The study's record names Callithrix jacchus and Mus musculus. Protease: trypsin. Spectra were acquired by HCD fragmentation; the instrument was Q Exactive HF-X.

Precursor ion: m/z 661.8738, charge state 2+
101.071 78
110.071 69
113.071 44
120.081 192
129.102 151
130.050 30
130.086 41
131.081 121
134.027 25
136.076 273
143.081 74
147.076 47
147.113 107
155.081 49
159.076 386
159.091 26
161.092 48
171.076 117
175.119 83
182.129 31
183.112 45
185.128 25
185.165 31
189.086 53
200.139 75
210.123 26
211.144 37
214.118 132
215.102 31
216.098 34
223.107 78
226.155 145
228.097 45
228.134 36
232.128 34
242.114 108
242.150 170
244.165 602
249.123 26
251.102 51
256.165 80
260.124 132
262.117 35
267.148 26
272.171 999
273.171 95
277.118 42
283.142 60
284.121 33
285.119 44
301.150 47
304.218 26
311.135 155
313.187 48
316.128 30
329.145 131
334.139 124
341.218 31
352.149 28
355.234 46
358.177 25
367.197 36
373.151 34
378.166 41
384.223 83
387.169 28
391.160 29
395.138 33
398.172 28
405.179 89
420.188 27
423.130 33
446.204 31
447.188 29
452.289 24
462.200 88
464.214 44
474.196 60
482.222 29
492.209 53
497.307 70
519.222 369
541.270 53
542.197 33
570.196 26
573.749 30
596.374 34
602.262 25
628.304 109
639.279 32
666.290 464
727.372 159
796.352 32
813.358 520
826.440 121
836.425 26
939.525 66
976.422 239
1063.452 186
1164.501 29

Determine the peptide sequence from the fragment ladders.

The 2+ precursor at m/z 661.8738 corresponds to a neutral mass of 1321.733 Da.

From the C-terminus, the y series, with water plus one proton (19.018) as its origin:
y1 175.119: +156.101 = R
y2 272.171: +97.052 = P
y(n) 541.270: +269.099 = a gap that this step does not resolve
y(n) 628.304: +87.034 = S
y(n) 727.372: +99.068 = V
y(n) 826.440: +99.068 = V
y(n) 939.525: +113.085 = L/I
Delta (MH+ - last y): 383.22 = a gap that this step does not resolve

b ladder as read from the N-terminus, with a proton (1.007) as the base:
b2 143.081: +142.074 = maybe A + A
b3 256.165: +113.084 = L/I
b4 384.223: +128.058 = Q
b5 497.307: +113.084 = L/I
b6 596.374: +99.067 = V

What the steps support is <gap 142.074>LQLVVS<gap 269.099>PR; they leave the rest open. L = Leu or Ile.

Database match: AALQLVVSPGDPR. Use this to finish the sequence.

142.074: AA, 142.074 by calculation
269.099: PGD, 269.101 by calculation
Peptide mass: 1321.735 Da (calculated).

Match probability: 0.99
Explained peaks:
- 101.071: Q immonium
- 143.081: b2
- 175.119: y1
- 242.114: int(SPG)
- 256.165: b3
- 272.171: y2
- 313.187: int(ALQ)
- 341.218: int(QLV)
- 355.234: int(LQL)
- 367.197: b4-NH3
- 384.223: b4
- 497.307: b5
- 541.270: y5
- 596.374: b6
- 628.304: y6
- 727.372: y7
- 826.440: y8
- 939.525: y9